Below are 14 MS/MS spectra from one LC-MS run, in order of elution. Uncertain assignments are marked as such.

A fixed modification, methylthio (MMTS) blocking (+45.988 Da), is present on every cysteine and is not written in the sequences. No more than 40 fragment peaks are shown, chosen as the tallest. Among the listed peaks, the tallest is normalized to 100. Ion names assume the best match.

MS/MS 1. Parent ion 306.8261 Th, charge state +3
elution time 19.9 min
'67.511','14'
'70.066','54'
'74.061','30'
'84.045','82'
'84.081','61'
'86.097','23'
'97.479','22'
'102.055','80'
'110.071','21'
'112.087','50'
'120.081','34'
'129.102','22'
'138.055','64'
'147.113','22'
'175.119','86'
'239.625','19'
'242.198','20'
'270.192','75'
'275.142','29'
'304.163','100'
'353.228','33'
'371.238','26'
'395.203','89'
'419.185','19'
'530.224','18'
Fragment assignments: 304.163 is y2, 175.119 is y1, 84.045 is imm(E-H2O), 102.055 is imm(E), 270.192 is b2, 112.087 is imm(R-NH3), 353.228 is b3-H2O, 74.061 is imm(T), 371.238 is b3, 86.097 is imm(L/I), 242.198 is a2, 419.185 is y3, 530.224 is y4-H2O
Best candidate: RLTEDER [85%] / another sequence or form [15%]
Protein's organism: Saccharomyces cerevisiae; Observed mass: 917.456 Da; Order taken from the database: R1-L2

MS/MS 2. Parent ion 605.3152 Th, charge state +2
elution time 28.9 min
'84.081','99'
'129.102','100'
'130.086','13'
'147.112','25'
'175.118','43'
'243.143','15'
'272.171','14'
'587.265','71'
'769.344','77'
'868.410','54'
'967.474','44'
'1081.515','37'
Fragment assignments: 84.081 is imm(K-NH3), 769.344 is y6, 868.410 is y7, 967.474 is y8, 175.118 is y1, 1081.515 is y9, 243.143 is b2
Best candidate: KNVVYTESNR [99%]
Protein's organism: Saccharomyces cerevisiae; Observed mass: 1208.616 Da; Order taken from the database: Y5-N9

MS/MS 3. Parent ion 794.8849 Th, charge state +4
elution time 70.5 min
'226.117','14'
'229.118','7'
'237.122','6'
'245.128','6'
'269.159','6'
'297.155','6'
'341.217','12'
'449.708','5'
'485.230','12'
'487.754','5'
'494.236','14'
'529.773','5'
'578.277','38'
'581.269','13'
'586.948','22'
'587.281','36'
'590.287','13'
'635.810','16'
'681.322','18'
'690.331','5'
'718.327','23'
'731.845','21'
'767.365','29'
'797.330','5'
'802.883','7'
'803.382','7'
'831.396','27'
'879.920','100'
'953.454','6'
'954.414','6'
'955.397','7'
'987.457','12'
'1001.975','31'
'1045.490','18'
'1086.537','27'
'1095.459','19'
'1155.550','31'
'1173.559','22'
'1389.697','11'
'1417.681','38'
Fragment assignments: no assignments
Best candidate: no peptide assigned
Observed mass: 3175.510 Da

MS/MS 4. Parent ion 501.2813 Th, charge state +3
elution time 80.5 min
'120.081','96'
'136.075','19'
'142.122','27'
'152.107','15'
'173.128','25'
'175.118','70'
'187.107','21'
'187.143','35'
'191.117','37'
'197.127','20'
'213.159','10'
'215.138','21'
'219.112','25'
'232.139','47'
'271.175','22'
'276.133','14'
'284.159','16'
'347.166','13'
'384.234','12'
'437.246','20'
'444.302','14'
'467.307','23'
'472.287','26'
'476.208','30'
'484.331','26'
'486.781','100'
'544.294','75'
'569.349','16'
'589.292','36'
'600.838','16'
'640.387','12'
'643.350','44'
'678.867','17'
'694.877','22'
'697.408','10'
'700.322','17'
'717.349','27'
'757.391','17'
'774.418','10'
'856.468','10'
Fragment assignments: 175.118 is y1, 472.287 is y4, 173.128 is a2, 271.175 is y2-NH3, 694.877 is y13²⁺, 136.075 is imm(Y)
Best candidate: LSSVNPAYVVPSLR [25%] / another sequence or form [75%]
Observed mass: 1500.822 Da

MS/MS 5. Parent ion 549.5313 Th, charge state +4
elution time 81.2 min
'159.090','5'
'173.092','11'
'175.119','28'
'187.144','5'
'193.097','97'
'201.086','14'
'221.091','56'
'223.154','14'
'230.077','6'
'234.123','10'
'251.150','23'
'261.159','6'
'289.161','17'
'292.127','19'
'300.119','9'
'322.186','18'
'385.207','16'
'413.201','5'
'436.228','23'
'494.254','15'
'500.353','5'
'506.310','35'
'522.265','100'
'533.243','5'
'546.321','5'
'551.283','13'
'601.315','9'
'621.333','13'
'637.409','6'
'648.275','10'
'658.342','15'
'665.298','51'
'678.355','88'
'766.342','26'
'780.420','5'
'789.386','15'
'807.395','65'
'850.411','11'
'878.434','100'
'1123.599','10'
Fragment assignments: no assignments
Best candidate: no confident match
Observed mass: 2194.096 Da

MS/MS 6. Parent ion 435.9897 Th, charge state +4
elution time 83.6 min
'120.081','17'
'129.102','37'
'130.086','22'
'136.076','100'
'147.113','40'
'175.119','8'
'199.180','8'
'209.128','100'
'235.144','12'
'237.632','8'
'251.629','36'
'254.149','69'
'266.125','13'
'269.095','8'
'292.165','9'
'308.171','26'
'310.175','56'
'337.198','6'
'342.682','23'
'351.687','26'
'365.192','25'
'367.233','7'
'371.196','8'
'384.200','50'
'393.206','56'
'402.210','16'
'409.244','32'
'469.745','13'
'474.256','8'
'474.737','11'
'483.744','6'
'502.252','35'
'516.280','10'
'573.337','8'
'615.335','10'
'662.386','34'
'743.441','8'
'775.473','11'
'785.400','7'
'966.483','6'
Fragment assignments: no assignments
Best candidate: unidentified
Observed mass: 1739.930 Da

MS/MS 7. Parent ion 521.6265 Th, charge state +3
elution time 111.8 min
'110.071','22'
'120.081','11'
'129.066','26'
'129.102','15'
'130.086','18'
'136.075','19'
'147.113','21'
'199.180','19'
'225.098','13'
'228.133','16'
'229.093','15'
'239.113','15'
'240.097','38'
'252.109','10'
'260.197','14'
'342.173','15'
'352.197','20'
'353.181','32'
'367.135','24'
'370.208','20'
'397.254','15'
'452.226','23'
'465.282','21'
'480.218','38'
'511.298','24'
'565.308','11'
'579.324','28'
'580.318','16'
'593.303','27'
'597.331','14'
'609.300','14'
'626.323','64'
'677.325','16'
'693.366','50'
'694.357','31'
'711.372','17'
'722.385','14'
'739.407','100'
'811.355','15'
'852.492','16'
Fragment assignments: no assignments
Best candidate: no confident match
Observed mass: 1561.858 Da

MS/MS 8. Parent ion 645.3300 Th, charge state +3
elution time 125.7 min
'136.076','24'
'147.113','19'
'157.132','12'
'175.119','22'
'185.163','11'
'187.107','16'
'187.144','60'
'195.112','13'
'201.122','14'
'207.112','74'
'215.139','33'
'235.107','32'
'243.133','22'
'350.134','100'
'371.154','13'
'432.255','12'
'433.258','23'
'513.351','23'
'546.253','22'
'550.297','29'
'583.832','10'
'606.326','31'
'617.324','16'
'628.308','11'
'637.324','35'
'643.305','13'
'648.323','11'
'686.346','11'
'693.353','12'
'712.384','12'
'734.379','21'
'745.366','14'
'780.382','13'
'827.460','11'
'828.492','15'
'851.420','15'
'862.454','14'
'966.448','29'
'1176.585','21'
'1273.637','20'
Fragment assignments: 550.297 is y4, 175.119 is y1
Best candidate: LKWSVNNGEENLFEVR [60%] / another sequence or form [40%]
Observed mass: 1932.968 Da

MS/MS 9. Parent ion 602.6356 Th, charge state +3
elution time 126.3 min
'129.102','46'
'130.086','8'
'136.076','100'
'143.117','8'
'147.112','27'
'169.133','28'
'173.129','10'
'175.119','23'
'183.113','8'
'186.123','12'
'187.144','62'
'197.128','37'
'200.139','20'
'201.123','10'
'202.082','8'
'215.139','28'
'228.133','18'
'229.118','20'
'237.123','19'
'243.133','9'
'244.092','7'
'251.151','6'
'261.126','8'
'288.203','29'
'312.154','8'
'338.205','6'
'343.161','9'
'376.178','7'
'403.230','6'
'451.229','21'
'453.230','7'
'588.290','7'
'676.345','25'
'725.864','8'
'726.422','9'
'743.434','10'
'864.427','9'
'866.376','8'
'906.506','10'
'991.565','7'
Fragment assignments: no assignments
Best candidate: no confident match
Observed mass: 1804.885 Da

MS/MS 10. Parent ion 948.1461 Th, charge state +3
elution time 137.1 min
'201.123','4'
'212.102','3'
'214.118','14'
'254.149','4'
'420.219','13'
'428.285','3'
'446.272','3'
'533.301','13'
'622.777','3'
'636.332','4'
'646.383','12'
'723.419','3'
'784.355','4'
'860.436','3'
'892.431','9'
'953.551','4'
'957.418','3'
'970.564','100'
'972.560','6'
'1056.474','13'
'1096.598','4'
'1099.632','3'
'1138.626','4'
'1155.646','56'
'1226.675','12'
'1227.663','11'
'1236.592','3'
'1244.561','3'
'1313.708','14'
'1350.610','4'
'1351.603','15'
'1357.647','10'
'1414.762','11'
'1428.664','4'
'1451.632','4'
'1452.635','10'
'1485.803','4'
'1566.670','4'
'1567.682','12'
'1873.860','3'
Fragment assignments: no assignments
Best candidate: no peptide assigned
Observed mass: 2841.416 Da

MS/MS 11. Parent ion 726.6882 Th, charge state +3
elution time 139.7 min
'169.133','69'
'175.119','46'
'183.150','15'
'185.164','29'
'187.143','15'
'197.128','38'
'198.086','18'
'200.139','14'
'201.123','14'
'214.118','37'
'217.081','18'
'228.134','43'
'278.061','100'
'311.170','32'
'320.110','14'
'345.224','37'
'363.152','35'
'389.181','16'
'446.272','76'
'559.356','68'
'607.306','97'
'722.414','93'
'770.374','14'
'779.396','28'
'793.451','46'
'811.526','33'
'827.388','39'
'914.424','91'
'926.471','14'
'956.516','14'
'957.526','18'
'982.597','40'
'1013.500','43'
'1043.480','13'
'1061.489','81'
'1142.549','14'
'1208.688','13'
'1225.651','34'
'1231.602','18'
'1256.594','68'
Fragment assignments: no assignments
Best candidate: no confident match
Observed mass: 2177.043 Da

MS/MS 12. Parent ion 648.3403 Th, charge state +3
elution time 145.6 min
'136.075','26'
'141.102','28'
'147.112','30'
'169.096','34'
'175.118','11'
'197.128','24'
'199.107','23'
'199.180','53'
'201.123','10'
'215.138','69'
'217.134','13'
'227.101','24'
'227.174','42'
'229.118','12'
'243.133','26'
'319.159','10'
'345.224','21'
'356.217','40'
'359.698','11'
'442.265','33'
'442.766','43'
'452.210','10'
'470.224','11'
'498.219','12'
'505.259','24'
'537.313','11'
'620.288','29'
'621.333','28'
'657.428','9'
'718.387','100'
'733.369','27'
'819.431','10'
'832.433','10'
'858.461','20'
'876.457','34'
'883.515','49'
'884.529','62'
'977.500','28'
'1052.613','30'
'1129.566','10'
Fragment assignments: no assignments
Best candidate: no reliable match
Observed mass: 1941.999 Da

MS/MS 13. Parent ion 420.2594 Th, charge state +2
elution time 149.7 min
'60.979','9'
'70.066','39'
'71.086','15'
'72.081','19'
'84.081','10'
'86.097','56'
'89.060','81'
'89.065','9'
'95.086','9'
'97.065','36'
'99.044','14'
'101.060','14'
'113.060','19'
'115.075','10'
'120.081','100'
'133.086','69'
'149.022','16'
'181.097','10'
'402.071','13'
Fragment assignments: no assignments
Best candidate: unknown
Observed mass: 838.504 Da

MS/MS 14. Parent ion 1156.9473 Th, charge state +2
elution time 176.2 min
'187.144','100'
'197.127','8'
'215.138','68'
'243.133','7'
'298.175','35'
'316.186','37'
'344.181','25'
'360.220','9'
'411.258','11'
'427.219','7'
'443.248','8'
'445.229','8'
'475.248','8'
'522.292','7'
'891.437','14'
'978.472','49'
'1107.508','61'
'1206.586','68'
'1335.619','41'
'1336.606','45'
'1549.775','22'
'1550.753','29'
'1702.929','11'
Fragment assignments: no assignments
Best candidate: unassigned
Observed mass: 2311.880 Da

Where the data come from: The sample material stems from Saccharomyces cerevisiae. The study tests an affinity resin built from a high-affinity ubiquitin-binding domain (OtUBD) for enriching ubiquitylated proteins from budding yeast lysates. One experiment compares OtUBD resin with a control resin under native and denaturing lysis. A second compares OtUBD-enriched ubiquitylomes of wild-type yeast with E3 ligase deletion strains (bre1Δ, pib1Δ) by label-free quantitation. The sample: material: whole cell lysate, affinity pulldown eluate; medium: YPD; time: mid-exponential phase. The peptides result from digestion with trypsin. MS/MS acquired on Q Exactive.